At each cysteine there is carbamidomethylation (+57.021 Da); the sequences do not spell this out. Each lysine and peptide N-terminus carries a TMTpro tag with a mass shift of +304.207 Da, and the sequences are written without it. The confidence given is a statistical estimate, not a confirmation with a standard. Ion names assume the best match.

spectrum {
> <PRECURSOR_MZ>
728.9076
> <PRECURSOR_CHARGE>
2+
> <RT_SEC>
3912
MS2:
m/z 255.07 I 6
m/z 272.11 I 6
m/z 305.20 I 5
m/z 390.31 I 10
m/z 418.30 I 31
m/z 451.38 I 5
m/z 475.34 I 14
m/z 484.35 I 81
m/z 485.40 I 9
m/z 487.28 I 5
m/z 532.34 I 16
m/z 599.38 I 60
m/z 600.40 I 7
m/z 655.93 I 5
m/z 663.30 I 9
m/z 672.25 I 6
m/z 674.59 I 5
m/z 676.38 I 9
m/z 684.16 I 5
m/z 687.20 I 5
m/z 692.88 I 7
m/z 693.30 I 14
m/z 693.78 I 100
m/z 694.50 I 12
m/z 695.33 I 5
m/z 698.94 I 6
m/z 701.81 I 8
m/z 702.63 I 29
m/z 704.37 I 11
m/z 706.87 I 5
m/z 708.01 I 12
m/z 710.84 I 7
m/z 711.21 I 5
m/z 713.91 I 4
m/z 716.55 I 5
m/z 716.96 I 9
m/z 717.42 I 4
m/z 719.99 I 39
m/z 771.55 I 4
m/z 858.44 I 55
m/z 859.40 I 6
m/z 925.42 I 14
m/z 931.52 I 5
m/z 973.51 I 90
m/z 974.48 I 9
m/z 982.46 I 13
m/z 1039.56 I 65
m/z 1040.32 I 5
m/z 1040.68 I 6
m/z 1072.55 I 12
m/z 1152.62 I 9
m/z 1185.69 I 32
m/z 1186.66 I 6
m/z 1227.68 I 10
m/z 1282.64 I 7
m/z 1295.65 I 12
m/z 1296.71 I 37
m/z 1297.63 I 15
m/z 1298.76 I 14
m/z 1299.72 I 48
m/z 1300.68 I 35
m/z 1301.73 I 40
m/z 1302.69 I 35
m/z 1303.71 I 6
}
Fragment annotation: 272.11: y2; 484.35: y4; 599.38: y5; 771.55: y7; 925.42: y9; 982.46: y10; 1039.56: y11; 418.30: b1; 475.34: b2; 532.34: b3; 858.44: b7; 973.51: b8; 1072.55: b9; 1185.69: b10; 1282.64: b11; 255.07: y2-17; 390.31: a1; 719.99: parent-18(2+); 485.40: y4 13C; 600.40: y5 13C; 859.40: b7 13C; 974.48: b8 13C; 1186.66: b10 13C
Peptide: LGGPGGDDVLPR - 99%
Modified residues: only the fixed ones; Formula: C57[13C]7H106N16[15N]2O20; Monoisotopic mass: 1455.8006 Da; Share of listed intensity explained: 51%; Source protein: 6-phospho-beta-glucosidase (KY5_2803, A0A291Q7X4); Residues: 203-214; Observed mass: 1455.801 Da

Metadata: The sample comes from Streptomyces formicae. The sample: material: whole-cell biomass; medium: SFM agar; time: 5 days growth. Proteolysis: trypsin. Instrument used: Orbitrap Eclipse. Fragmentation used: CID. Fragment m/z values are accurate only to about 0.5.